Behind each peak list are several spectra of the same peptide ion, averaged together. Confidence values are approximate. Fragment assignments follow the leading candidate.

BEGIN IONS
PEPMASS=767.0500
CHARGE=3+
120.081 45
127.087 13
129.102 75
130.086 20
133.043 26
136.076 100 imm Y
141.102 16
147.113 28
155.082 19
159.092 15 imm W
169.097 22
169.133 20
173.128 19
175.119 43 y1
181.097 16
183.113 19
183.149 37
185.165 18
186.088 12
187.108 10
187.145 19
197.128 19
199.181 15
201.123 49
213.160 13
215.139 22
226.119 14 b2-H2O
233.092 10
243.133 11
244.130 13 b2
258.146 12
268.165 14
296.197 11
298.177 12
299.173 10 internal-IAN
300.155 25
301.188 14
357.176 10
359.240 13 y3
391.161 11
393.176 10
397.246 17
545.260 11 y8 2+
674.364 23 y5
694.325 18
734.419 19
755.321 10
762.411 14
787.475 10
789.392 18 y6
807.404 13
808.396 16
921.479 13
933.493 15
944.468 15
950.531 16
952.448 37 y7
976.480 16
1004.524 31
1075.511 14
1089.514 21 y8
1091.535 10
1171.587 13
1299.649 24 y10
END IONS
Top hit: KDLDTIANEPLHYDWEALR 99%
Modifications: none; Elemental formula: C103H155N27O33; Monoisotopic mass: 2298.1281 Da; Share of listed intensity explained: 26%; From protein: Ribonucleoside-diphosphate reductase 1 subunit alpha (nrdA, P00452); Protein's organism: Escherichia coli; Order not shown by the fragments: K1-D2, L3-E9, P10-L11, W15-E16, A17-L18

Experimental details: The sample was taken from Escherichia coli. These are HCD spectra.